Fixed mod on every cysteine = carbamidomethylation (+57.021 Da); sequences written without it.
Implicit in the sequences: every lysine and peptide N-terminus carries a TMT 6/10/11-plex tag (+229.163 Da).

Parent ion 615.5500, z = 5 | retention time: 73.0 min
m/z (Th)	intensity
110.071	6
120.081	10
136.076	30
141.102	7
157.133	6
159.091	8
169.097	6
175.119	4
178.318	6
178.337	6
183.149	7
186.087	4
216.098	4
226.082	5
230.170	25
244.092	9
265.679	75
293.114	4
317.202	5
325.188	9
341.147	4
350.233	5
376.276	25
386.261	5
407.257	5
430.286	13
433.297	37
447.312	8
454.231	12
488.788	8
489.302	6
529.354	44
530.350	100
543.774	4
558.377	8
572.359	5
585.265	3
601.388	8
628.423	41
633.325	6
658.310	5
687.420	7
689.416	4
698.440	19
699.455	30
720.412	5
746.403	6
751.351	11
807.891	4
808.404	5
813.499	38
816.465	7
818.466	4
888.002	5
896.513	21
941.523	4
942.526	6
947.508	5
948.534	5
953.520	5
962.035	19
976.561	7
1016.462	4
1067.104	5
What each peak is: 136.076 immonium Y, 141.102 internal PA-CO, 169.097 internal PA, 186.087 internal AN, 216.098 internal NE-CO, 226.082 internal NE-H2O, 230.170 cleaved tag, 244.092 internal NE, 265.679 y3++, 293.114 internal YE, 317.202 b1, 325.188 internal PIN, 341.147 internal NEP, 376.276 y1, 430.286 b2, 433.297 y2, 454.231 internal PINE, 489.302 internal KM, 529.354 b3, 530.350 y3, 558.377 internal SIK, 601.388 y4, 628.423 b4, 687.420 internal ESIK, 689.416 internal SIKM, 698.440 y5, 699.455 b5, 813.499 b6, 888.002 b12-NH3++, 896.513 b12++, 941.523 y7, 953.520 b13-NH3++, 962.035 b13++, 976.561 b7, 1067.104 b15++
Candidate sequences:
1. SIVVANYEESIKMPINEPAPGK 0.99
Mods: only the fixed ones | Precursor mass error: -0.1 ppm | Bond coverage: 15 of 21 | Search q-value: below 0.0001 | Species: Homo sapiens | Precursor neutral mass: 3072.714 Da

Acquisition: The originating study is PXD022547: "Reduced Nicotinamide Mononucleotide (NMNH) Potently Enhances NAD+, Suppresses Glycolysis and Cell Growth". The sample was prepared from Homo sapiens. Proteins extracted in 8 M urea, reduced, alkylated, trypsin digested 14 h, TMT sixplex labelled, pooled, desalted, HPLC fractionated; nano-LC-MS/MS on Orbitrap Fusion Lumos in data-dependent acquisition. The sample: material: cultured cells. The digestion used trypsin. Spectra were acquired by HCD fragmentation; the instrument was Orbitrap Fusion Lumos.